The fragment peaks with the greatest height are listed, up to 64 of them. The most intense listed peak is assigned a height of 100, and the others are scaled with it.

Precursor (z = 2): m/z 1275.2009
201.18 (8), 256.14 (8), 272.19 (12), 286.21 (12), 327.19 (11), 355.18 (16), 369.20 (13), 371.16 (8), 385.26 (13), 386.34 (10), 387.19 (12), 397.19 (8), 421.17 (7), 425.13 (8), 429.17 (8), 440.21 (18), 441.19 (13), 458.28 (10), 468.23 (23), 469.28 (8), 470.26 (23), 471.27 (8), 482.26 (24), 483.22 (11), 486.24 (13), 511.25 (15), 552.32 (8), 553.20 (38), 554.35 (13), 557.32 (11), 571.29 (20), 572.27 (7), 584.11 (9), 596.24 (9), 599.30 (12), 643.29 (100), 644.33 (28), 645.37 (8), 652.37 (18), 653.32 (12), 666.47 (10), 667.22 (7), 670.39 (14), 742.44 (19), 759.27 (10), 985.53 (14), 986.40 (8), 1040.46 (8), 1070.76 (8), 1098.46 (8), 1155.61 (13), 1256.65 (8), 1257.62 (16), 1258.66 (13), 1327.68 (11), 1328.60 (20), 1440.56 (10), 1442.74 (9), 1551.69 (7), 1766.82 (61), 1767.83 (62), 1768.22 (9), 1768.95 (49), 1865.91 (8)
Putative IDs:
- LAISLDAVPTQLATGINEVPASVNR - 0.90
Modified residues: none | Elemental formula: C111H189N31O37 | Intensity explained: 42% | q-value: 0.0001 | Protein: Large ribosomal subunit protein uL10 (rplJ, Q119S8) | Location: 151-175 | Protein's organism: Trichodesmium erythraeum | Measured neutral mass: 2548.387 Da | Residues whose order the peaks leave open: L1-S4, L5-A7, P9-L12, N17-E18, P20-R25
Peak annotations: 272.19 = y2-NH3; 371.16 = y3-NH3; 385.26 = b4; 458.28 = y4-NH3; 470.26 = a5; 643.29 = y6; 644.33 = y6 M+1; 666.47 = b7-H2O; 742.44 = y7; 985.53 = y9; 986.40 = y9 M+1; 1098.46 = y10; 1155.61 = y11; 1256.65 = y12; 1327.68 = y13; 1551.69 = y15-NH3; 1766.82 = y17; 1767.83 = y17 M+1; 1865.91 = y18

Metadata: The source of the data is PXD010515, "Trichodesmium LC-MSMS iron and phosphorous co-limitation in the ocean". The sample was sourced from Trichodesmium erythraeum IMS101. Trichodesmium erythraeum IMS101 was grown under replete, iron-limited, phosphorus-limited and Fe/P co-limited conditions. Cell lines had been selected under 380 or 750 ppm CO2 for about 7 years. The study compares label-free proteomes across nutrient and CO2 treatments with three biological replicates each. Recorded for this sample: strain: IMS101. Proteolytic enzyme: trypsin. Spectrometer: Orbitrap Fusion. Fragment tolerance: 0.5 m/z.